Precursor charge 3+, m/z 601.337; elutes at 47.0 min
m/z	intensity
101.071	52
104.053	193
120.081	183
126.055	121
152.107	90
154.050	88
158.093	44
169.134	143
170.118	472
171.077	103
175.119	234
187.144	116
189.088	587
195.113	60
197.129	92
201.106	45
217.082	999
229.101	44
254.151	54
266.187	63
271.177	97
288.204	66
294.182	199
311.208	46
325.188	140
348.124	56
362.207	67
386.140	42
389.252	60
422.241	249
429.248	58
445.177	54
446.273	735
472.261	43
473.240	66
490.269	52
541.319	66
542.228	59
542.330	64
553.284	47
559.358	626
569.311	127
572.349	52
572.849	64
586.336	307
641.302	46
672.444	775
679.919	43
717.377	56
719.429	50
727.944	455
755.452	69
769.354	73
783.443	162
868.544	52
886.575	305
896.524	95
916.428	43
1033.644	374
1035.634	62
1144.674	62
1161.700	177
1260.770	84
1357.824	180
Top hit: SEMPPVQFK(hib)LLGTLR
Confidence in the match: 90%
Close rivals: none in contention
Modified residues: hydroxyisobutyrylation on K9
Molecular formula: C82H136N20O23S
Calculated mass: 1800.9808 Da
Backbone bonds with an ion: 13 of 14
Measured neutral mass: 1800.989 Da
Residues whose order the peaks leave open: S1-E2
Interpreted peaks: y1 175.119, y2 288.204, y3 389.252, y4 446.273, y5 559.358, y6 672.444, y7 886.575, y8 1033.644, y9 1161.700, y10 1260.770, y11 1357.824, y12^2 727.944, b2 217.082, b3 348.124, b4 445.177, b5 542.228, b6 641.302, b7 769.354, b8 916.428, y1-17 158.093, y2-17 271.177, y4-17 429.248, y5-17 542.330, y9-17 1144.674, y9-18^2 572.349, y12-17^2 719.429, a2 189.088, int. PV-28 169.134, int. PP 195.113, int. PV 197.129, int. MP-28 201.106, int. MP 229.101, int. PPV 294.182, int. PVQ 325.188, int. FK(hib) 362.207, int. PPVQ 422.241, int. QFK(hib) 490.269, int. PPVQF 569.311, int. PPVQFK(hib) 783.443, Imm-Q 101.071, Imm-M 104.053, Imm-F 120.081, y9-18^2 M+1 572.849

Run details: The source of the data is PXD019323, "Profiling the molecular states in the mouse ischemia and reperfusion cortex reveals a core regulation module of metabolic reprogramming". The analysed material came from Mus musculus. Digestion was done with trypsin. Spectra from Q Exactive Plus, fragmentation method HCD.